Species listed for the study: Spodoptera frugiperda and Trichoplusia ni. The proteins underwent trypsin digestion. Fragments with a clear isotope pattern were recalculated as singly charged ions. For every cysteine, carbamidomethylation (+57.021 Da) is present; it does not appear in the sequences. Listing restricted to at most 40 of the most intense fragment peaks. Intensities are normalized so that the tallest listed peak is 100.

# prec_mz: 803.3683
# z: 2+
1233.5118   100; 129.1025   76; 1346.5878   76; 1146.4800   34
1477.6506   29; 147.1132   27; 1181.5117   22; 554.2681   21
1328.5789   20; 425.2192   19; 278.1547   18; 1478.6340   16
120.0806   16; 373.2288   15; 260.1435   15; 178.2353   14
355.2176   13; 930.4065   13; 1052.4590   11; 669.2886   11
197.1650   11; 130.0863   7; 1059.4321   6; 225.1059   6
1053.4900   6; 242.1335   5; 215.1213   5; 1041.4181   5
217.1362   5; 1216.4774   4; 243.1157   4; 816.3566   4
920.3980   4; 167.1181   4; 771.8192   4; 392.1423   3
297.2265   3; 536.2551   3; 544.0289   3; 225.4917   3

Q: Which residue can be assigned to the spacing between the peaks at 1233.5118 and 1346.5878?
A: That is a gap of 113.0760, so it matches leucine or isoleucine (L/I) (residue mass 113.0841).

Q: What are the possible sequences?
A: KMISSENFDEFMK [0.99]

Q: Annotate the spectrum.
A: F immonium = 120.0806, y1-H2O+ = 129.1025, y1-NH3+ = 130.0863, y1+ = 147.1132, b2-H2O+ = 242.1335, b2-NH3+ = 243.1157, b2+ = 260.1435, y2+ = 278.1547, b3-H2O+ = 355.2176, b3+ = 373.2288, y3+ = 425.2192, y4-H2O+ = 536.2551, y4+ = 554.2681, y5+ = 669.2886, y6+ = 816.3566, y7+ = 930.4065, y8-H2O+ = 1041.4181, b9+ = 1052.4590, y8+ = 1059.4321, y9+ = 1146.4800, b10+ = 1181.5117, y10-NH3+ = 1216.4774, y10+ = 1233.5118, b11+ = 1328.5789, y11+ = 1346.5878, y12+ = 1477.6506

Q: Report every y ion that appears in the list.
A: y1, y2, y3, y4, y5, y6, y7, y8, y9, y10, y11 and y12.

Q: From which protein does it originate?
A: Fatty acid-binding protein, muscle (LOC113493519, A0A7E5VGA5, Trichoplusia ni), residues 9 to 21.

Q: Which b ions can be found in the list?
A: b2, b3, b9, b10 and b11.

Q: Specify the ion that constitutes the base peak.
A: The identity of the m/z 1233.5118 peak is y10+: the last 10 residues (SSENFDEFMK), charge 1+.